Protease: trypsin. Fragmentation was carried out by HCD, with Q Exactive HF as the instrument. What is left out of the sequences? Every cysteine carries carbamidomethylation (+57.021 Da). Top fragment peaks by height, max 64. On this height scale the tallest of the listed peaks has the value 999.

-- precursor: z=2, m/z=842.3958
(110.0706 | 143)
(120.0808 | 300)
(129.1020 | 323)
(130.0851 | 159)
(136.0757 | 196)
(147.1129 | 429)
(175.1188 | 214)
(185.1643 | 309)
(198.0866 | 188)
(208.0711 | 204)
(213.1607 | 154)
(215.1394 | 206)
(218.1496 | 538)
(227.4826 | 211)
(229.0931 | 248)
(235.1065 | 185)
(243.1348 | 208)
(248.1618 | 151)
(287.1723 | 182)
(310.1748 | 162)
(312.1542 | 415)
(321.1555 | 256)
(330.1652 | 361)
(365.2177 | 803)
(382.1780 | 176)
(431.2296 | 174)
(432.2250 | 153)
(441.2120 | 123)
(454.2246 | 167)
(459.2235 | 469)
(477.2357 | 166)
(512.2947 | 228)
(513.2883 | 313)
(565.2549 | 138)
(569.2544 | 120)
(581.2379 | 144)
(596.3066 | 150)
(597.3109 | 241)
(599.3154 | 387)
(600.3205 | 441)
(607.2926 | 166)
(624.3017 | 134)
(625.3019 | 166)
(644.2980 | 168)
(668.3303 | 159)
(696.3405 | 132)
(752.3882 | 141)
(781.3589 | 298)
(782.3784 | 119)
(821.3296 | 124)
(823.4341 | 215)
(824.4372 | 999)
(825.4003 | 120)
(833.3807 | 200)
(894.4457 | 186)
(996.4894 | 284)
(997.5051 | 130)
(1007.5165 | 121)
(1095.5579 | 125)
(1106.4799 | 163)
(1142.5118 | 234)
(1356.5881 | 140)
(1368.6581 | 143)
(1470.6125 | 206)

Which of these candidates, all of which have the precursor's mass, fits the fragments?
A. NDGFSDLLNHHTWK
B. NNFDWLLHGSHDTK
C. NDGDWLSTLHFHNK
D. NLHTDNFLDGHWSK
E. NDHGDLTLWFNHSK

Candidate B. b and y ion matches: 1 for A, 8 for B, 1 for C, 1 for D and 1 for E.

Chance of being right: 0.99
Annotated peaks: 110.0706 (immonium H); 120.0808 (immonium F); 129.1020 (y1-H2O); 130.0851 (y1-NH3); 147.1129 (y1); 229.0931 (b2); 248.1618 (y2); 382.1780 (y7-H2O++); 597.3109 (y10++); 644.2980 (y6); 781.3589 (y7); 833.3807 (parent-H2O++); 894.4457 (y8); 1007.5165 (y9)